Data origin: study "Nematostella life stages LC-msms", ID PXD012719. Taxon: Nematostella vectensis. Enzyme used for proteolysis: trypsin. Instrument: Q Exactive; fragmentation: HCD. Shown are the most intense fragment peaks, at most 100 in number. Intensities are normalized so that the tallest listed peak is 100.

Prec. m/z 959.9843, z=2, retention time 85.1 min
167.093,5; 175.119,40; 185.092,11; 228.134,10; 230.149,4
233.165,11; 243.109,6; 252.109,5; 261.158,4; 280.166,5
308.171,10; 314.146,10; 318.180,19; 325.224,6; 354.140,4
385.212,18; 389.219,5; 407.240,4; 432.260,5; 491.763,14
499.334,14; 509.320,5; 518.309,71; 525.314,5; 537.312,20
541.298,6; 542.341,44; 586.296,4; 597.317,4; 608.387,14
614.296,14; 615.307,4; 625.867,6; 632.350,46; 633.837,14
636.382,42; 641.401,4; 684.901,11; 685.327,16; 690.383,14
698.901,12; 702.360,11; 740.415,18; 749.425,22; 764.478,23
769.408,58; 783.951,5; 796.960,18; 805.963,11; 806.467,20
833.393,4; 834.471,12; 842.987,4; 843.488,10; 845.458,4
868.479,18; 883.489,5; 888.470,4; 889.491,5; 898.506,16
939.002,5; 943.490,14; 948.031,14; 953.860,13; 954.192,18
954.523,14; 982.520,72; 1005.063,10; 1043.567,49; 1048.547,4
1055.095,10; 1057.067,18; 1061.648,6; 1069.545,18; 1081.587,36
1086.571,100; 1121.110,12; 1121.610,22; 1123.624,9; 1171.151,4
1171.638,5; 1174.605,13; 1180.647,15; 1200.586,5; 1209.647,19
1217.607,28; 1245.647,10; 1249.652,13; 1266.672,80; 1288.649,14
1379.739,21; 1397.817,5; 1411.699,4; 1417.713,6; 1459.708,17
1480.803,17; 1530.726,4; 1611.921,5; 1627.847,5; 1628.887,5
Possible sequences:
* FLGAAGNAMPTSC[Carbamidomethyl]VPVK[Carbamyl]R 90%
Molecular formula: C82H135N25O24S2; Theoretical neutral mass: 1917.9553 Da; Intensity explained: 24%; Backbone bonds with an ion: 11 of 17; Observed mass: 1917.954 Da
Peak identities:
| m/z | ion |
|---|---|
| 175.119 | y1 |
| 233.165 | a2 |
| 243.109 | internal AGN |
| 261.158 | b2 |
| 314.146 | internal AAGN |
| 318.180 | b3 |
| 389.219 | b4 |
| 525.314 | y4-NH3 |
| 542.341 | y4 |
| 614.296 | b7-NH3 |
| 641.401 | y5 |
| 685.327 | b8-NH3 |
| 702.360 | b8 |
| 833.393 | b9 |
| 888.470 | y7 |
| 1069.545 | y9-NH3 |
| 1086.571 | y9 |
| 1200.586 | y10-NH3 |
| 1217.607 | y10 |
| 1288.649 | y11 |
| 1459.708 | y13 |
| 1530.726 | y14 |